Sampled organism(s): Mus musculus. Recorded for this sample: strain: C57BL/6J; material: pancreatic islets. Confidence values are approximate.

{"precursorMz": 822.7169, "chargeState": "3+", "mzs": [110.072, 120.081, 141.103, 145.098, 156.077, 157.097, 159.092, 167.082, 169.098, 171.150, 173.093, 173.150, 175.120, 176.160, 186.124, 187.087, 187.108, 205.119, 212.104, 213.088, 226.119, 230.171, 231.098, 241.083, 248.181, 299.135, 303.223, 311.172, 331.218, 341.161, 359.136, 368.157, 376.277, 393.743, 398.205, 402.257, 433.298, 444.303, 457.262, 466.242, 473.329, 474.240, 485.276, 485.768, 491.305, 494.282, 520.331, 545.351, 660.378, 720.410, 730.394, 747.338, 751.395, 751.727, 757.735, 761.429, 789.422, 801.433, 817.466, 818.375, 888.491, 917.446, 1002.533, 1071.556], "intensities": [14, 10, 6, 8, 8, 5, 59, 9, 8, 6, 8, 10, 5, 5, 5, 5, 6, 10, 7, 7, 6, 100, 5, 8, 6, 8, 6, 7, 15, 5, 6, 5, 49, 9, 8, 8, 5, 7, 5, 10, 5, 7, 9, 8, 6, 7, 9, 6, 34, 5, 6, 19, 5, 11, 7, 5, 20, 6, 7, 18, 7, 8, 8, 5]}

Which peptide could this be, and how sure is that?
1. (tmt)-TLTDEVNS(ph)PDS(ph)DRRDK(tmt), probability 99%

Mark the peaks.
whole tag at 230.171, a(1) at 303.223, b(1) at 331.218, y(1) at 376.277, y(4)-NH3²⁺ at 393.743, y(4)²⁺ at 402.257, b(2) at 444.303, y(2) at 491.305, y(6)-H3PO4²⁺ at 494.282, b(3) at 545.351, b(4) at 660.378, a(5) at 761.429, b(5) at 789.422, b(6) at 888.491, b(7) at 1002.533, b(8)-H3PO4 at 1071.556

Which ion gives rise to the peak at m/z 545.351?
At m/z 545.351 the ion is b(3), which denotes the first 3 residues (TLT), charge 1+.

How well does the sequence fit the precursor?
A theoretical m/z of 822.7154 puts the error at +1.9 ppm.

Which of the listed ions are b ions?
b1, b2, b3, b4, b5, b6 and b7.

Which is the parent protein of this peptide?
SWI/SNF complex subunit SMARCC2 (Smarcc2, Q6PDG5), residues 276 to 291.